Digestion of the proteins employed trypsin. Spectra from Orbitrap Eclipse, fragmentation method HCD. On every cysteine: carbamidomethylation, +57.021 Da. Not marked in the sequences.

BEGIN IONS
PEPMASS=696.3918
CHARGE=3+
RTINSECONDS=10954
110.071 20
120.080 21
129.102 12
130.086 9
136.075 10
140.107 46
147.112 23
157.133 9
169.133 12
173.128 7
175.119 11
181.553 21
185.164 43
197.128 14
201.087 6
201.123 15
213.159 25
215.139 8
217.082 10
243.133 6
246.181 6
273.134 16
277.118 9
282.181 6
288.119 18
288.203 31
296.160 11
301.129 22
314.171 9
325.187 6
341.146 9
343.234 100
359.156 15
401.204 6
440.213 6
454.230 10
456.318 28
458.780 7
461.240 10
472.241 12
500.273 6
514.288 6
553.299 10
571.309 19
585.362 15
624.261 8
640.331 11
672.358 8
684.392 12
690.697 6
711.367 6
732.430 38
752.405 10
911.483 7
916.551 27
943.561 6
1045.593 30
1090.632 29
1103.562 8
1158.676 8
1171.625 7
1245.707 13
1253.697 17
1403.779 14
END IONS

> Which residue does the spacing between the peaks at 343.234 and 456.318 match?
The gap comes to 113.084. The residue that fits is leucine or isoleucine (L/I), residue mass 113.084.

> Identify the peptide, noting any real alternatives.
* VLSEAAISASLEK(+56.03)FEIPVK, highly likely, 90%

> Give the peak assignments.
120.080: immonium F, 129.102: y1-H2O, 130.086: y1-NH3, 147.112: y1, 169.133: PV-CO internal, 173.128: LS-CO internal, 185.164: a2, 197.128: PV internal, 201.087: EA internal, 201.123: LS internal, 213.159: b2, 215.139: LE-CO internal, 217.082: SE internal, 243.133: LE internal, 246.181: y2, 277.118: FE internal, 282.181: b3-H2O, 288.119: SEA internal, 296.160: EK(+56.03)-H2O internal, 314.171: EK(+56.03) internal, 343.234: y3, 359.156: SEAA internal, 401.204: LSEA internal, 456.318: y4, 458.780: y7(2+), 461.240: EK(+56.03)F internal, 500.273: b5, 514.288: SLEK(+56.03) internal, 553.299: b6-H2O, 571.309: b6, 585.362: y5, 684.392: b7, 732.430: y6, 911.483: b10-H2O, 916.551: y7, 1045.593: y8, 1158.676: y9, 1171.625: b12, 1245.707: y10, 1403.779: y12

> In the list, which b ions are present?
b2, b5, b6, b7 and b12.

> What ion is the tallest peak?
The ion y3 gives the peak at m/z 343.234; it corresponds to the last 3 residues (PVK), charge 1+.

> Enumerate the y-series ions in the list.
y1, y2, y3, y4, y5, y6, y7, y8, y9, y10 and y12.

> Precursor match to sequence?
The calculated m/z equals 696.3927; accordingly, the error equals -1.2 ppm.